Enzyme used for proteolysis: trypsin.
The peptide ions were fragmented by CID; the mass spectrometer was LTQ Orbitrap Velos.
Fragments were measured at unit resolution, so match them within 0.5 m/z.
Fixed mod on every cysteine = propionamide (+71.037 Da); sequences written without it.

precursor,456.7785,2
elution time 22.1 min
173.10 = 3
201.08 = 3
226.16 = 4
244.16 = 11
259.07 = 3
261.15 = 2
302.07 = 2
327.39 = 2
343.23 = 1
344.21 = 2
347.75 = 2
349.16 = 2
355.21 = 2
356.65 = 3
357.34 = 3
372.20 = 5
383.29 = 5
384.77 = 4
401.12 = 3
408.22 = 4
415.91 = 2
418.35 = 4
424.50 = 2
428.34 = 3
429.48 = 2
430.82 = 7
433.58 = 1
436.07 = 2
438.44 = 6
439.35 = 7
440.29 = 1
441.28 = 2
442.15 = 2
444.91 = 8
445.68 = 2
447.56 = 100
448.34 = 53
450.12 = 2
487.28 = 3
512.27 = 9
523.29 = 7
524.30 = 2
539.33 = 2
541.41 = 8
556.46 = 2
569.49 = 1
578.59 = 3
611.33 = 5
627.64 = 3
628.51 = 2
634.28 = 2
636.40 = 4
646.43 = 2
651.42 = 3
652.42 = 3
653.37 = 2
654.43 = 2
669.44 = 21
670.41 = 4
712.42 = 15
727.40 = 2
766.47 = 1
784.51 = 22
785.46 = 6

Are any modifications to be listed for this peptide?
No, nothing to report.

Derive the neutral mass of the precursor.
Multiplying (m/z − 1.00728) by 2 gives a neutral mass of 911.542 Da.

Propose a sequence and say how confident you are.
KGADLALPK, very high, 99%

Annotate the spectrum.
447.56 precursor-H2O++; 784.51 y8; 669.44 b7; 244.16 y2; 541.41 y5; 785.46 y8 M+1; 372.20 b4; 226.16 y2-H2O; 670.41 b7 M+1; 652.42 b7-NH3; 428.34 y4; 357.34 y3; 651.42 b7-H2O; 727.40 y7; 556.46 b6; 344.21 a4

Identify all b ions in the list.
b4, b6 and b7.

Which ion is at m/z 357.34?
mz=357.34; ion=y3; description=the last 3 residues (LPK), charge 1+